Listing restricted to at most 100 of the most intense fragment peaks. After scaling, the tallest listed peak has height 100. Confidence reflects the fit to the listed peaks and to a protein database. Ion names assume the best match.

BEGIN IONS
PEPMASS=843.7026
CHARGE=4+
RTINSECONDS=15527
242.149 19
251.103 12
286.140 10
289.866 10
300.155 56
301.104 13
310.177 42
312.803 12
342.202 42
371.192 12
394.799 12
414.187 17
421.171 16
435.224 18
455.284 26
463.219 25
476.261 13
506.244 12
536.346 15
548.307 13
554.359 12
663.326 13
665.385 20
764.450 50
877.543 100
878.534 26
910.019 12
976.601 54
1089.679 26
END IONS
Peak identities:
- y(2) +YK, 310.177
- y(4) +LI, 536.346
- y(5) +E, 665.385
- y(6) +V, 764.450
- y(7) +I, 877.543
- y(8) +V, 976.601
- y(9) +L, 1089.679
- b(3) +ALD, 300.155
- b(4) +Y, 463.219
- b(6) +LS, 663.326
- a(4), 435.224
- int. LQ, 242.149
- int. GDI, 286.140
- int. DIL, 342.202
- int. TFGD, 421.171
- int. IVEL, 455.284
Assignment: ALDYLSTC[Carbamidomethyl]IDQVQTFGDILQLVIVELIYK at M+1 - 0.85
Calculated monoisotopic mass: 3369.7782 Da
Taxon: Homo sapiens
Order taken from the database: A1-D3, L5-S6, T7-Q20, Y28-K29

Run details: Origin (species): Homo sapiens. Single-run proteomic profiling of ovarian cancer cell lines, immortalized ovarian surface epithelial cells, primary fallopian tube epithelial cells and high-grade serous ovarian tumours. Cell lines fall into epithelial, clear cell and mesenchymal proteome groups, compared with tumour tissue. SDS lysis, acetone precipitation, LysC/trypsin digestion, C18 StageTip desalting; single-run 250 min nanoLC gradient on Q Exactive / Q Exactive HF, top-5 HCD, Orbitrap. Sample conditions: material: cell line; strain: JHOS4. Peptides were produced with trypsin as the protease. The technique used to fragment the peptides was HCD.